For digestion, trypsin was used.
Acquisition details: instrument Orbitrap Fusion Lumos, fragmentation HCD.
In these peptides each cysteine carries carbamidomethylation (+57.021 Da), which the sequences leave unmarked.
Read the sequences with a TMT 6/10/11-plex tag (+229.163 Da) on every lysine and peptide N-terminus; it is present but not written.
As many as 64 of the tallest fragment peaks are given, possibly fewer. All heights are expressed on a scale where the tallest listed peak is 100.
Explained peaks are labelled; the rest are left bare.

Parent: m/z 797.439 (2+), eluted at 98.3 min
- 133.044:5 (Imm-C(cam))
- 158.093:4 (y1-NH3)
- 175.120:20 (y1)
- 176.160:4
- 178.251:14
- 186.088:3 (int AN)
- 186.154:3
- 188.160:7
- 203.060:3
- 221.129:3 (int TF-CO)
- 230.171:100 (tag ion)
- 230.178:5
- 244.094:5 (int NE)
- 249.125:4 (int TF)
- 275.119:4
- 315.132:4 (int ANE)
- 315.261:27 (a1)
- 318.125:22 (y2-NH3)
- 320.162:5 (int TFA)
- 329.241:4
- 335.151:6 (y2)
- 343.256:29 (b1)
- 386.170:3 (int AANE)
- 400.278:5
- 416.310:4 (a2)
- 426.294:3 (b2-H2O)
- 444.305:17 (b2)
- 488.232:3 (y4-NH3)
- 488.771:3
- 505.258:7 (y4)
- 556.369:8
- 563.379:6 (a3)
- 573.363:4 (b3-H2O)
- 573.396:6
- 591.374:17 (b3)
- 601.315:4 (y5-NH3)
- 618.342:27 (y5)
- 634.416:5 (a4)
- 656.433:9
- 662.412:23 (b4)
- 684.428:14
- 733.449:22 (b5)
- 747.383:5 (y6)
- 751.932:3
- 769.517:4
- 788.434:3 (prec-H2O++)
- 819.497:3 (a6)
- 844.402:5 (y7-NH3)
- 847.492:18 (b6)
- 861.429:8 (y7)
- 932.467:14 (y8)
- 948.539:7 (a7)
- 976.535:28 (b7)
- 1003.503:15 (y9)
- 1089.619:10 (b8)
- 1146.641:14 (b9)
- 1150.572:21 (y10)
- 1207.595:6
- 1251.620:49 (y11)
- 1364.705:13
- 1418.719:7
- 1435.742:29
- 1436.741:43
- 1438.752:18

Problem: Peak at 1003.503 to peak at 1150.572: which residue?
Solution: Subtraction gives 147.069, which matches the residue mass of phenylalanine (F) (147.068).

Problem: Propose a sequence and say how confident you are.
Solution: ITFAANELGICR
Certainty: almost certain
Other contenders: none